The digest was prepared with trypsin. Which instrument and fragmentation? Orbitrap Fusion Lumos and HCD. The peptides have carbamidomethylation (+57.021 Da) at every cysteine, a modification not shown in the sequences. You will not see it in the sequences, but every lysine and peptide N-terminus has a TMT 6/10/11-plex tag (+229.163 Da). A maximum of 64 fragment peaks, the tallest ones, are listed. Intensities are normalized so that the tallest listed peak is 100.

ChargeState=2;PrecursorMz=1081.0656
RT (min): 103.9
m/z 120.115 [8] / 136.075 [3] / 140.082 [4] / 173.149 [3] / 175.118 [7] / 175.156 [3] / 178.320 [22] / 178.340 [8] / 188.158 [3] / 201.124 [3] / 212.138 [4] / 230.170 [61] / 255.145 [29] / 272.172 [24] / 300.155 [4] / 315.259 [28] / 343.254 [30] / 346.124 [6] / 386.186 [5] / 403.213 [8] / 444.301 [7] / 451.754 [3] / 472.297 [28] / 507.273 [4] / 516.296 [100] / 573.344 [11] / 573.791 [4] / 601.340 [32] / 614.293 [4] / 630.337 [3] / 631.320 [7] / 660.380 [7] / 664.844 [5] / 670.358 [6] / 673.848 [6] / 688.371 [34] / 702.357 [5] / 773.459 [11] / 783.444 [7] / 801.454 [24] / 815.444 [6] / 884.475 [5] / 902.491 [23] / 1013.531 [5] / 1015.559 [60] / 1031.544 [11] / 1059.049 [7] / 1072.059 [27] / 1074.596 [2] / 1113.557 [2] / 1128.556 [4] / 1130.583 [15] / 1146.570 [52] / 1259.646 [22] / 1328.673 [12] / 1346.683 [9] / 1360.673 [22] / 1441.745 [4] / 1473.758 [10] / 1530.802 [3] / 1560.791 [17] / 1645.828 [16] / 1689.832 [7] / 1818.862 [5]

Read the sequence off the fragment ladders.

The 2+ precursor at m/z 1081.0656 corresponds to a neutral mass of 2160.117 Da.

From a start of water plus a proton (19.018), the y ions read from the C-terminal end:
y1 175.118: +156.100 = R
y2 272.172: +97.054 = P
y3 403.213: +131.041 = M
y4 516.296: +113.083 = L/I
y5 631.320: +115.024 = D
y6 702.357: +71.037 = A
y7 815.444: +113.087 = L/I
y9 1015.559: +200.115 = possibly L/I + S, or T + V (order not shown)
y10 1130.583: +115.024 = D
y12 1360.673: +230.090 = possibly E + T, or M + V (order not shown)
y13 1473.758: +113.085 = L/I
y14 1560.791: +87.033 = S
y15 1689.832: +129.041 = E
y16 1818.862: +129.030 = E
From the last y ion to the whole peptide (MH+): 342.26 = L/I with the terminal +229.16

Reading the b ions from the N-terminus, with a proton (1.007) as the start:
b1 343.254: +342.247 = L/I with the terminal +229.16
b2 472.297: +129.043 = E
b3 601.340: +129.043 = E
b4 688.371: +87.031 = S
b5 801.454: +113.083 = L/I
b6 902.491: +101.037 = T
b7 1031.544: +129.053 = E
b8 1146.570: +115.026 = D
b9 1259.646: +113.076 = L/I
b10 1346.683: +87.037 = S
b12 1530.802: +184.119 = possibly A + L/I (order not shown)
b13 1645.828: +115.026 = D

The peptide assignment is IEESITEDLSLADLMPR, for which the calculated mass is 2160.119 Da. The masses do not tell L from I, so that choice is not read from the ladders.

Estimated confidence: 99%
Interpreted peaks: 175.118 y1; 272.172 y2; 403.213 y3; 516.296 y4; 631.320 y5; 702.357 y6; 815.444 y7; 1015.559 y9; 1130.583 y10; 1360.673 y12; 1473.758 y13; 1560.791 y14; 1689.832 y15; 1818.862 y16; 343.254 b1; 472.297 b2; 601.340 b3; 688.371 b4; 801.454 b5; 902.491 b6; 1031.544 b7; 1146.570 b8; 1259.646 b9; 1346.683 b10; 1530.802 b12; 1645.828 b13; 255.145 y2-17; 386.186 y3-17; 614.293 y5-17; 884.475 y8-18; 1113.557 y10-17; 670.358 b4-18; 783.444 b5-18; 1013.531 b7-18; 1128.556 b8-18; 1328.673 b10-18; 1441.745 b11-18; 315.259 a1; 444.301 a2; 573.344 a3; 773.459 a5; 1072.059 p-18^2+; 201.124 internal SI; 300.155 internal LAD; 346.124 internal EES; 230.170 intact tag